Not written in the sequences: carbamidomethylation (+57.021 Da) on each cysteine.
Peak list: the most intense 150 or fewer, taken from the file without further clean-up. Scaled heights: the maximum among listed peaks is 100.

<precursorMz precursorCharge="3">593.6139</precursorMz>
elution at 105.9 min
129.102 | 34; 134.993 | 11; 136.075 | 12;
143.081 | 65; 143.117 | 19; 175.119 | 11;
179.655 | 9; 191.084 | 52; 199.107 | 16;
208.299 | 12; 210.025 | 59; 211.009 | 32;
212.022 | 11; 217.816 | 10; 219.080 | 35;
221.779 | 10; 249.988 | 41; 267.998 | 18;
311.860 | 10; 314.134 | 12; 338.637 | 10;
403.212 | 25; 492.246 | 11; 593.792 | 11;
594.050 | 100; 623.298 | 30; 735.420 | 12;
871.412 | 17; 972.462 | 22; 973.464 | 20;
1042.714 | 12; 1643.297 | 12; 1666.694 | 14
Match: SMSPEFKTFTGYPMR
P(correct): 90%
Mods: none; Monoisotopic mass: 1777.8168 Da; Error: +1.7 ppm; Share of listed intensity explained: 30%; Backbone bonds with an ion: 6 of 14; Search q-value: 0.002
Annotated peaks: 136.075 (imm(Y)), 175.119 (y1), 191.084 (a2), 219.080 (b2), 314.134 (internal SPE), 403.212 (y3), 623.298 (y5), 871.412 (y7), 972.462 (y8), 973.464 (y8 iso1)

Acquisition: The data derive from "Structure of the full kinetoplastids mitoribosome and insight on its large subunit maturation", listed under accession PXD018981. Organisms in this study: Leishmania tarentolae and Trypanosoma cruzi cruzi. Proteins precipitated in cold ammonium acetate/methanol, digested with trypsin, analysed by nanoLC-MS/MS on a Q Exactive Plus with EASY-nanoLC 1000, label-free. enzyme=trypsin.